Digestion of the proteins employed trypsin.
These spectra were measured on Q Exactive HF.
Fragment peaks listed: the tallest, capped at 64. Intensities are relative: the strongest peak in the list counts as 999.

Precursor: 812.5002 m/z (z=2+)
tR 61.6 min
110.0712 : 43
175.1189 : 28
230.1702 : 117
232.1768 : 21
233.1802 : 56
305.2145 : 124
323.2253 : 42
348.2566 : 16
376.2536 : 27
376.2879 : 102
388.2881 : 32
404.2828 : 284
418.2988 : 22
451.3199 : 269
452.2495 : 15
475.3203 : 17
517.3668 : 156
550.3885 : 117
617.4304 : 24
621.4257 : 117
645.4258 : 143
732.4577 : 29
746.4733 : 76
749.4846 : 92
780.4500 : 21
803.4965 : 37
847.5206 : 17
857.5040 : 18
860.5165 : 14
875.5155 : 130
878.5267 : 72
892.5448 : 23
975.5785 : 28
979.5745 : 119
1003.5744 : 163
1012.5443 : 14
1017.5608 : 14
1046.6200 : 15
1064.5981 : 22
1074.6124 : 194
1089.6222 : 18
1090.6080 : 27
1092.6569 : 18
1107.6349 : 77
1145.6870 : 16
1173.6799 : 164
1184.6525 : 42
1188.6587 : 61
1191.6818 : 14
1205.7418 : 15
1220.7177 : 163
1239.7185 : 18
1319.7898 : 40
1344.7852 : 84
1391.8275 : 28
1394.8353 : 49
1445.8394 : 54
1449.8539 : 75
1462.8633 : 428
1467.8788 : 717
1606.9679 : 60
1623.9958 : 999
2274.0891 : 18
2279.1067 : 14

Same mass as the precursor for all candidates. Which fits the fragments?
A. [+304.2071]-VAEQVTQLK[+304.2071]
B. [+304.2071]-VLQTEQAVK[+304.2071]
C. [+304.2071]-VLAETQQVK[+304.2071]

Candidate B, [+304.2071]-VLQTEQAVK[+304.2071]. b and y ion matches: 5 for A, 16 for B and 8 for C.

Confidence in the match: high, 99%
Annotation:
parent 1624.00
b1 404.28
y1 451.32
b7 1074.61
b8 1173.68
y8 1220.72
b6 1003.57
b2 517.37
b3 645.43
b5 875.52
cleaved tag 305.21
y6 979.57
y2 550.39
y3 621.43
a1 376.29
y4 749.48
y7 1107.63
b4 746.47
y5 878.53
parent-H2O²⁺ 803.50
y4-NH3 732.46
a6 975.58
y7-NH3 1090.61
a3 617.43
y7-H2O 1089.62
b5-H2O 857.50
a5 847.52
a8 1145.69
a7 1046.62
y5-H2O 860.52